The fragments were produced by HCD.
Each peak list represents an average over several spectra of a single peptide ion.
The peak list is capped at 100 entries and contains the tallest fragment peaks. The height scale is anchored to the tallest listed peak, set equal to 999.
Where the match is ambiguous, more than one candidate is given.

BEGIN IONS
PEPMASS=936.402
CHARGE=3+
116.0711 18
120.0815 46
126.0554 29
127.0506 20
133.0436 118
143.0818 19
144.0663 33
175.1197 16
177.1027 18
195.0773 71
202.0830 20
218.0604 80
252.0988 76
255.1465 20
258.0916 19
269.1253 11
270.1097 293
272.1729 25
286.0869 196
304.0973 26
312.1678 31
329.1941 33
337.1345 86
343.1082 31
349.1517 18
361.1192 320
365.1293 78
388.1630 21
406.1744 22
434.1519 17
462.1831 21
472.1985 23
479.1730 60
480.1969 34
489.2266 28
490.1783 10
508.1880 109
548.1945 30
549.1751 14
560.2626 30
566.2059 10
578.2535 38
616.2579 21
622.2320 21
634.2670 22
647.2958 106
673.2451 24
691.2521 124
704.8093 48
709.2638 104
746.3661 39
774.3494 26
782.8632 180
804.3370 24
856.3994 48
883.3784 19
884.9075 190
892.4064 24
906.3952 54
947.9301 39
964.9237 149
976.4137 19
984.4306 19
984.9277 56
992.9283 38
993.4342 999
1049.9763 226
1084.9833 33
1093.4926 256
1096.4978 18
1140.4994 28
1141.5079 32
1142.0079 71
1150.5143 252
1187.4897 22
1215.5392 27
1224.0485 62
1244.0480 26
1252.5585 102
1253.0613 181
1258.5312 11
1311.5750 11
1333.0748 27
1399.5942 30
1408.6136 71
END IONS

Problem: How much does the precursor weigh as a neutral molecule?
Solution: 2806.184 Da [(m/z − 1.00728) × 3].

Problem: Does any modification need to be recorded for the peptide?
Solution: Yes, modified as follows: acetylation on the N-terminus, carbamidomethylation on C2, carbamidomethylation on C9, carbamidomethylation on C18 and carbamidomethylation on C22.

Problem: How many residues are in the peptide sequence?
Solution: It has 25 residues.

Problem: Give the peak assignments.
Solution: a1 = 116.0711 | imm F = 120.0815 | imm C(cam) = 133.0436 | b1 = 144.0663 | y1 = 175.1197 | internal-NS = 202.0830 | internal-C[Carbamidomethyl]G = 218.0604 | y2-NH3 = 255.1465 | internal-PGN = 269.1253 | y2 = 272.1729 | b2-H2O = 286.0869 | b2 = 304.0973 | y3-NH3 = 312.1678 | y3 = 329.1941 | b3-H2O = 343.1082 | internal-FNS = 349.1517 | b3 = 361.1192 | internal-C[Carbamidomethyl]GF = 365.1293 | internal-IGC[Carbamidomethyl]G = 388.1630 | internal-GFNS = 406.1744 | y4-NH3 = 472.1985 | internal-C[Carbamidomethyl]GFN = 479.1730 | a4 = 480.1969 | y4 = 489.2266 | b4-H2O = 490.1783 | b4 = 508.1880 | y5 = 560.2626 | b5 = 622.2320 | y6 = 647.2958 | b6-H2O = 691.2521 | y13^2 = 704.8093 | b6 = 709.2638 | y7 = 746.3661 | y14-NH3^2 = 774.3494 | y14^2 = 782.8632 | b7-H2O = 804.3370 | y15^2 = 856.3994 | y16^2 = 884.9075 | y8 = 906.3952 | y17^2 = 964.9237 | y18-H2O^2 = 984.4306 | y18-NH3^2 = 984.9277 | y9 = 993.4342 | y19^2 = 1049.9763 | y20-NH3^2 = 1084.9833 | y20^2 = 1093.4926 | y10 = 1140.4994 | y21-H2O^2 = 1141.5079 | y21-NH3^2 = 1142.0079 | y21^2 = 1150.5143 | y22-NH3^2 = 1215.5392 | y22^2 = 1224.0485 | y23-NH3^2 = 1244.0480 | y23^2 = 1252.5585 | y23^2 isotope = 1253.0613 | b12 = 1399.5942 | y13 = 1408.6136

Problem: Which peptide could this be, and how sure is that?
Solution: [Acetyl]-TC[Carbamidomethyl]GFNSIGC[Carbamidomethyl]GFRPGNFSC[Carbamidomethyl]VSAC[Carbamidomethyl]GPR (prob. 0.99)

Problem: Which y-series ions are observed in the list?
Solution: y1, y2, y3, y4, y5, y6, y7, y8, y9, y10, y13, y14, y15, y16, y17, y19, y20, y21, y22 and y23.

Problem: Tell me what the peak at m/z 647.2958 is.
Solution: The m/z 647.2958 peak is y6, meaning the last 6 residues (SACGPR), charge 1+.

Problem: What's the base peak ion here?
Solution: The signal at m/z 993.4342 corresponds to y9, namely the last 9 residues (SCVSACGPR), charge 1+.